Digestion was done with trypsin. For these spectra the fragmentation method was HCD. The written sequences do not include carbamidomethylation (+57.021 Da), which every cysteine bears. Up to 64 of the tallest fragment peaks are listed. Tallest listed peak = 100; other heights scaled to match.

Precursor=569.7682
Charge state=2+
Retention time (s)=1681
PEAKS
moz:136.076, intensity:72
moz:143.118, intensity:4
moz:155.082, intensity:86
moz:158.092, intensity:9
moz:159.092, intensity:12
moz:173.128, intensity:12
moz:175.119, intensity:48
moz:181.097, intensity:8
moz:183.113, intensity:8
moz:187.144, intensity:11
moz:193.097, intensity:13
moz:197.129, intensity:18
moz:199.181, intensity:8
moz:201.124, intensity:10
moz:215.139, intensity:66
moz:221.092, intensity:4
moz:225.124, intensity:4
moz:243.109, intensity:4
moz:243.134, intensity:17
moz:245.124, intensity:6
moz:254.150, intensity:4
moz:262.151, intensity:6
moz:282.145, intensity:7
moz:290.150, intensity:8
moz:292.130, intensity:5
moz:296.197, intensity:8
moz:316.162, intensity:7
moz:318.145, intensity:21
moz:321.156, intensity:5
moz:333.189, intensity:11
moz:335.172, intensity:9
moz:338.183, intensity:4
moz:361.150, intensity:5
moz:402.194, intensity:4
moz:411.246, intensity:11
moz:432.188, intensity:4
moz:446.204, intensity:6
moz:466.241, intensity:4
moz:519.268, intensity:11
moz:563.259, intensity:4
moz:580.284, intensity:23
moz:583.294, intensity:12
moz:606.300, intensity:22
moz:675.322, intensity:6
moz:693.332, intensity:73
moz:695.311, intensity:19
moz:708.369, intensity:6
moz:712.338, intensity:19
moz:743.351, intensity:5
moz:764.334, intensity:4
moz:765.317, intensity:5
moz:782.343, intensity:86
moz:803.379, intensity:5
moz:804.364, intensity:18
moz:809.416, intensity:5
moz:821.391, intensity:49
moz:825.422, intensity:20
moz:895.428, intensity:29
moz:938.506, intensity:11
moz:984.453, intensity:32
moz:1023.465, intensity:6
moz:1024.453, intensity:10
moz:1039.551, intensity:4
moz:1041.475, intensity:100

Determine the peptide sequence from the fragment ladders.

The 2+ precursor at m/z 569.7682 corresponds to a neutral mass of 1137.522 Da.

Starting from water plus a proton (19.018), the y series reads from the C-terminus:
y1 175.119: +156.101 = R
y2 262.151: +87.032 = S
y3 333.189: +71.038 = A
y4 519.268: +186.079 = W
y5 606.300: +87.032 = S
y6 693.332: +87.032 = S
y7 821.391: +128.059 = Q
y8 984.453: +163.062 = Y
y9 1041.475: +57.022 = G
From the end of the y ladder to the whole peptide (MH+): 97.05 = P

From the N-terminus, the b series, with one proton (1.007) as its origin:
b2 155.082: +154.075 = a gap that could be G + P
b3 318.145: +163.063 = Y
b4 446.204: +128.059 = Q

The matched peptide reads PGYQSSWASR and has a calculated mass of 1137.520 Da.

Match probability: 0.99
Assignments: 175.119 y1, 262.151 y2, 333.189 y3, 519.268 y4, 606.300 y5, 693.332 y6, 821.391 y7, 984.453 y8, 1041.475 y9, 155.082 b2, 318.145 b3, 446.204 b4, 158.092 y1-NH3, 245.124 y2-NH3, 316.162 y3-NH3, 675.322 y6-H2O, 803.379 y7-H2O, 804.364 y7-NH3, 402.194 y7-H2O++, 1023.465 y9-H2O, 1024.453 y9-NH3, 290.150 a3, 193.097 int(GY-CO), 221.092 int(GY), 292.130 int(YQ), 361.150 int(SSW), 432.188 int(SSWA), 136.076 immonium Y, 159.092 immonium W